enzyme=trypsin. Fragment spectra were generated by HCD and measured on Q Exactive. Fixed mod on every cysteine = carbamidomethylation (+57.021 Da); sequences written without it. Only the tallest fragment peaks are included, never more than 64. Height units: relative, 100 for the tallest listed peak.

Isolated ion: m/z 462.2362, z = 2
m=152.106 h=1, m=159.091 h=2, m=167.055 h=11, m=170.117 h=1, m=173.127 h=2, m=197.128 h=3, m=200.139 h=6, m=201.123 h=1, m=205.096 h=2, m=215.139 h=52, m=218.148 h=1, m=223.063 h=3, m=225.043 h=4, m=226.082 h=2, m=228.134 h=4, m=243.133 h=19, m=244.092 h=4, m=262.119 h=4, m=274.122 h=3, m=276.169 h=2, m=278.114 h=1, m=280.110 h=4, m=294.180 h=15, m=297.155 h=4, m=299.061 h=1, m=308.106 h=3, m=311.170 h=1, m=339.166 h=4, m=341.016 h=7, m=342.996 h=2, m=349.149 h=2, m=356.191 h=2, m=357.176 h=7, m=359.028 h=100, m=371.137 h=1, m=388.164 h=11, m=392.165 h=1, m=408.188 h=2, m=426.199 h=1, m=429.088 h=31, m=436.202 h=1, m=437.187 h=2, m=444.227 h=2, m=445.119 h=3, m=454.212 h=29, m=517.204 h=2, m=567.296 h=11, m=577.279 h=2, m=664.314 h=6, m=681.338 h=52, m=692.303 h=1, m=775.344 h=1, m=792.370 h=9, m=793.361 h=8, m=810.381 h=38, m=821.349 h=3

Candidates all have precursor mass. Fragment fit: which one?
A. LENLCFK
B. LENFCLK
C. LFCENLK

LENLCFK (A).

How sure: secure, 99%
Interpreted peaks: y2 294.18, y3 454.21, y4 567.30, y5 681.34, y6 810.38, b2 243.13, b3 357.18, y2-H2O 276.17, y3-H2O 436.20, y3-NH3 437.19, y5-NH3 664.31, y6-H2O 792.37, y6-NH3 793.36, b3-H2O 339.17, a2 215.14, internal NL-CO 200.14, internal EN-H2O 226.08, internal NL 228.13, internal EN 244.09, internal LC 274.12, internal CF-CO 280.11, internal CF 308.11, internal NLC 388.16, internal ENLC 517.20